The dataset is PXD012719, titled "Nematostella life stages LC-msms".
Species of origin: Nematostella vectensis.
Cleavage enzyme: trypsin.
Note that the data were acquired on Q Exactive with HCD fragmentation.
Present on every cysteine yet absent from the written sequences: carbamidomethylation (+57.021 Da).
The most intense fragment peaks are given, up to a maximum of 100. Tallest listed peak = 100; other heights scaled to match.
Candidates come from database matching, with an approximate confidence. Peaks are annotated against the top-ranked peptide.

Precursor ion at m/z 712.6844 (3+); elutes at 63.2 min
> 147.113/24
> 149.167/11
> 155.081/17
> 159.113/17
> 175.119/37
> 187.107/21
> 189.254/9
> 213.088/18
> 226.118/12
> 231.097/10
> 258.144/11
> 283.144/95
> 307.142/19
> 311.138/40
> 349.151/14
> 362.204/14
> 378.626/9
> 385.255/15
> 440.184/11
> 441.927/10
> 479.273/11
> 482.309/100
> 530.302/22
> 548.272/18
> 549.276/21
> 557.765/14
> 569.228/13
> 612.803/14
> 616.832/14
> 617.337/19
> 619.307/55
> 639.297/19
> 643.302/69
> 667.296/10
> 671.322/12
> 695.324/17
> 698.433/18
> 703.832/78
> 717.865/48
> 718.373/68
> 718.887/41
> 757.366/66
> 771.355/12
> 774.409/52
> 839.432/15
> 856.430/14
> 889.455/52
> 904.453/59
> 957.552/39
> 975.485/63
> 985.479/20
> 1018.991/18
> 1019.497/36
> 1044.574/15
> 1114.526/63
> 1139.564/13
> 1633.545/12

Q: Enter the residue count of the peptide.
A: 20 residues.

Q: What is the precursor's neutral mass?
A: Take the m/z, subtract 1.00728, multiply what remains by 3, and you get 2135.031 Da.

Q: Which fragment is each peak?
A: {"175.119": "y1", "385.255": "y3", "482.309": "y4", "957.552": "y8", "1044.574": "y9", "616.832": "y11 2+", "717.865": "y13 2+", "774.409": "y14 2+", "889.455": "y16 2+", "975.485": "y18 2+", "1018.991": "y19 2+", "187.107": "b2", "226.118": "b3-H2O", "771.355": "b8-H2O", "159.113": "a2", "617.337": "y11 2+ M+1", "718.373": "y13 2+ M+1", "1019.497": "y19 2+ M+1"}

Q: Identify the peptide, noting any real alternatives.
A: VSGDTELSDTSSPYSKPPIR (0.99)

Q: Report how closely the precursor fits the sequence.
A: The calculated m/z is 712.6867, so the error is -3.2 ppm.

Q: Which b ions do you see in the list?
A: b2.

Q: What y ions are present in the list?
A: y1, y3, y4, y8, y9, y11, y13, y14, y16, y18 and y19.

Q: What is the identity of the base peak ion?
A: The peak at m/z 482.309 comes from y4, that is, the last 4 residues (PPIR), charge 1+.